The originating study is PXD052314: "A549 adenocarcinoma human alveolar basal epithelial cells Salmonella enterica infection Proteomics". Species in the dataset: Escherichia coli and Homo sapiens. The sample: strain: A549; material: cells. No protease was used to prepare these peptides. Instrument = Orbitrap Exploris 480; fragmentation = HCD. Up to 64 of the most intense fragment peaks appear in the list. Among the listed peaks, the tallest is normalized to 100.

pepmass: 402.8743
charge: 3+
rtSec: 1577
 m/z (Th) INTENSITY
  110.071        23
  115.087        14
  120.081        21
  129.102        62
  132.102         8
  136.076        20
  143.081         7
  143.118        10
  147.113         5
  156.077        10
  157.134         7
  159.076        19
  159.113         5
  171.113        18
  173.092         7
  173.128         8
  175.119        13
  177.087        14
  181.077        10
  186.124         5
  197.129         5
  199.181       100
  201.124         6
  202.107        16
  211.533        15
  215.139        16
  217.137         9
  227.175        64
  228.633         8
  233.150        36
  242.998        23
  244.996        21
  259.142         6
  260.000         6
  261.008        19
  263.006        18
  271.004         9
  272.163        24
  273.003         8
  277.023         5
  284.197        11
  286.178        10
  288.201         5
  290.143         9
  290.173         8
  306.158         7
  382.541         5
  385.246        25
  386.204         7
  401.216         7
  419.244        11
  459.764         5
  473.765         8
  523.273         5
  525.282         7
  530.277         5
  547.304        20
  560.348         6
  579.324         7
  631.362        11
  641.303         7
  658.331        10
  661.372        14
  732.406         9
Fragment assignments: y(2)+ +RM 306.158, y(3)+ +I 419.244, y(4)+ +Q 547.304, b(4)+ 401.216, y(4)-NH3+ 530.277, y(5)-NH3+ 658.331, y(8)-NH3++ 523.273
Match: GSKQMQQIRM 0.90
Formula: C48H87N17O15S2 | Calculated mass: 1205.6009 Da | Error: +0.1 ppm | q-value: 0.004 | Observed mass: 1205.601 Da